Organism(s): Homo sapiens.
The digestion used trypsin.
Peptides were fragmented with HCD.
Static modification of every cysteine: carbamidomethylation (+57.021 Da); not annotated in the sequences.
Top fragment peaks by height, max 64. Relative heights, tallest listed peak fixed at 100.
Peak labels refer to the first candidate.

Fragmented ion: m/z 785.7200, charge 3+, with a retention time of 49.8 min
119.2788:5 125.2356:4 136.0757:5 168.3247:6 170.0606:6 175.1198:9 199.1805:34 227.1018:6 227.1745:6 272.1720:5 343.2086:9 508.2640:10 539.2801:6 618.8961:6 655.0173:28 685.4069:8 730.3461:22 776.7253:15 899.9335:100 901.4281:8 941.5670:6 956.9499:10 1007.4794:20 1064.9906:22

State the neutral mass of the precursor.
Mass (neutral) 2354.138 Da, computed as (m/z − 1.00728) × 3.

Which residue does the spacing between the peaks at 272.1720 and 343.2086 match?
The residue matching the gap of 71.0366 is alanine (A), residue mass 71.0371.

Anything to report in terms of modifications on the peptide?
Negative.

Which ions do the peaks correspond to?
175.12 -> y1, 272.17 -> y2, 343.21 -> y3, 685.41 -> y6, 508.26 -> y9^2, 730.35 -> y13^2, 899.93 -> y16^2, 956.95 -> y17^2, 1007.48 -> y18^2, 1064.99 -> y19^2, 227.17 -> b2, 539.28 -> b5-H2O, 199.18 -> a2, 227.10 -> int. PE

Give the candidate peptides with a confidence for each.
1) LLDTNPEINQSDSQDSRVAPR [high]

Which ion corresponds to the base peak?
m/z 899.9335, ion y16^2, the last 16 residues (PEINQSDSQDSRVAPR), charge 2+.

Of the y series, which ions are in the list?
y1, y2, y3, y6, y9, y13, y16, y17, y18 and y19.

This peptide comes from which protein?
E3 ubiquitin-protein ligase TRIP12 (TRIP12, Q14669), residues 1565 to 1585.